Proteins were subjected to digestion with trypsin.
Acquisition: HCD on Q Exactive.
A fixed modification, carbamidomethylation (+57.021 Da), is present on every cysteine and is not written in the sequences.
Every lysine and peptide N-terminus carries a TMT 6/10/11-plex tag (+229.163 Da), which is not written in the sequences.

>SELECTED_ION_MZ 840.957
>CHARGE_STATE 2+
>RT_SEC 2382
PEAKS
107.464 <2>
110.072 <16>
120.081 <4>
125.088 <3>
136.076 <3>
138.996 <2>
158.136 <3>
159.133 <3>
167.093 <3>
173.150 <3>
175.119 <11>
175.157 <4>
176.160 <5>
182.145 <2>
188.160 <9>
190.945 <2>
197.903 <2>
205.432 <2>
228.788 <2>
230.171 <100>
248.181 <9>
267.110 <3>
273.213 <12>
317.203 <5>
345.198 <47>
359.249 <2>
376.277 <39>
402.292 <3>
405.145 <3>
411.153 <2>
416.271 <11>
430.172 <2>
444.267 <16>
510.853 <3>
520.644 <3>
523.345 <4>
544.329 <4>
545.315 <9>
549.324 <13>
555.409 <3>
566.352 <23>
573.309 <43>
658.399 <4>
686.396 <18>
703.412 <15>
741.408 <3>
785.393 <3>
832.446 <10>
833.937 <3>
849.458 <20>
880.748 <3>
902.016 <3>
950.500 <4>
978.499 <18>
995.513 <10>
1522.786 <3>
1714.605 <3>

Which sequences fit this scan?
1) DVELYEHW(kyn)K	0.90

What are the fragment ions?
imm(H)	110.072
imm(Y)	136.076
tag ion	230.171
internal EH	267.110
a1	317.203
b1	345.198
y1-17	359.249
y1	376.277
a2	416.271
internal YEH	430.172
b2	444.267
a3	545.315
y2-17	549.324
y2	566.352
b3	573.309
a4	658.399
b4	686.396
y3	703.412
y4	832.446
b5	849.458
a6	950.500
b6	978.499
y5	995.513

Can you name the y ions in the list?
y1, y2, y3, y4 and y5.

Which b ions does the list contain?
b1, b2, b3, b4, b5 and b6.

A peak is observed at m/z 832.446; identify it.
At m/z 832.446 the ion is y4, which denotes the last 4 residues (EHWK), charge 1+.